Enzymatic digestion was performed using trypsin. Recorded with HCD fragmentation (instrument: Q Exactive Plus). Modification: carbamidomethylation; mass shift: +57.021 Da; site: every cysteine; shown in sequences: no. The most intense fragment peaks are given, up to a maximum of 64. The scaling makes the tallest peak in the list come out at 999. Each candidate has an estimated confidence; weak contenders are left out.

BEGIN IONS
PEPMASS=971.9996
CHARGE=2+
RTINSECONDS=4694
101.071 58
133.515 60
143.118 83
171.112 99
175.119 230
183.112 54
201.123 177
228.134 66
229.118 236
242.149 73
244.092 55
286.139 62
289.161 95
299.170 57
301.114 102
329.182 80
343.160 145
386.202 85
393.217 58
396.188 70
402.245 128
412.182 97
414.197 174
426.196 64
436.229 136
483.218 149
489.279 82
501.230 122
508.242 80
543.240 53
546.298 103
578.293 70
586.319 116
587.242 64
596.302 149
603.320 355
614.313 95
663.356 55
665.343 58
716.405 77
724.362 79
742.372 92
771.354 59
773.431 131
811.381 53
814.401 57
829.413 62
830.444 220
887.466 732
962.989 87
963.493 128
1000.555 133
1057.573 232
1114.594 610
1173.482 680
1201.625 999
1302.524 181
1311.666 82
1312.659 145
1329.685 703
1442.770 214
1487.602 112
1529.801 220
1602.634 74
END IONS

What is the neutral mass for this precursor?
1941.985 Da, obtained as 2 × (m/z − 1.00728).

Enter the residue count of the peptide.
23 residues in total.

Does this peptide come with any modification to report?
Modifications to report: none.

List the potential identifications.
* GLGDASLQSGGLGGGLGGSGGLR [very high, 99%]

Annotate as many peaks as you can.
101.071: imm. Q
143.118: a2
171.112: b2
175.119: y1
183.112: int SL-H2O
201.123: int SL
228.134: b3
242.149: int LQ
244.092: int GDA
286.139: int LGD
329.182: int SLQ
343.160: b4
386.202: a5
396.188: b5-H2O
402.245: y4
414.197: b5
483.218: b6-H2O
489.279: y5
501.230: b6
546.298: y6
586.319: a7
596.302: b7-H2O
603.320: y7
614.313: b7
665.343: y16^2
716.405: y8
724.362: b8-H2O
742.372: b8
773.431: y9
830.444: y10
887.466: y11
962.989: p-H2O^2
963.493: p-NH3^2
1000.555: y12
1057.573: y13
1114.594: y14
1201.625: y15
1311.666: y16-H2O
1312.659: y16-NH3
1329.685: y16
1442.770: y17
1529.801: y18

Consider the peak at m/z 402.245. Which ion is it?
The ion y4 accounts for m/z 402.245: the last 4 residues (GGLR), charge 1+.

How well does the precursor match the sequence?
Theoretical m/z = 972.0007, thus error = -1.1 ppm.

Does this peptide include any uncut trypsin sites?
Zero.

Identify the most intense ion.
The identity of the m/z 1201.625 peak is y15: the last 15 residues (SGGLGGGLGGSGGLR), charge 1+.